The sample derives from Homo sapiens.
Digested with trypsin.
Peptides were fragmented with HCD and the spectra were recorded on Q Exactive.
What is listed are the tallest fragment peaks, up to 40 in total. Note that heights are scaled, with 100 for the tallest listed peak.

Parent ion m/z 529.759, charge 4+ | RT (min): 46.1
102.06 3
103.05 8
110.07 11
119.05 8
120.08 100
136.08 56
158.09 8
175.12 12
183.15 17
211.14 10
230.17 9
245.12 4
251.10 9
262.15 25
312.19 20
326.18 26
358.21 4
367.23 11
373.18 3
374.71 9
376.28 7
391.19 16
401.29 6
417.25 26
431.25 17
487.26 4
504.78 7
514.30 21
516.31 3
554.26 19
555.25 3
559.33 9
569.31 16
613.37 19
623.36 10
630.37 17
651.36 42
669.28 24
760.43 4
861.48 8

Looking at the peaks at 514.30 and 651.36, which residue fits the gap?
The distance between the peaks is 137.06, which fits the residue mass of histidine (H), 137.06.

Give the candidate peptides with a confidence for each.
[TMT6plex]-HFHPLFEYFDYESR
Estimated confidence: 99%
Not ruled out: none

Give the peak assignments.
120.08 = imm. F, 136.08 = imm. Y, 651.36 = b3, 326.18 = b3^2, 262.15 = y2, 669.28 = y5, 514.30 = b2, 554.26 = y4, 431.25 = b5^2, 183.15 = internal PL-28, 569.31 = b7^2, 391.19 = y3, 175.12 = y1, 110.07 = imm. H, 367.23 = b1, 211.14 = internal PL, 623.36 = a3, 230.17 = intact tag, 374.71 = b4^2, 158.09 = y1-17, 504.78 = b6^2, 245.12 = y2-17, 487.26 = internal PLFE, 358.21 = internal PLF, 373.18 = y3-18, 102.06 = imm. E
Probably co-isolated: [TMT6plex]-ELSAVTFPDIIR (3+, m/z 530.64): 401.29 = y3, 516.31 = y4, 559.33 = b3, 613.37 = y5, 630.37 = b4, 760.43 = y6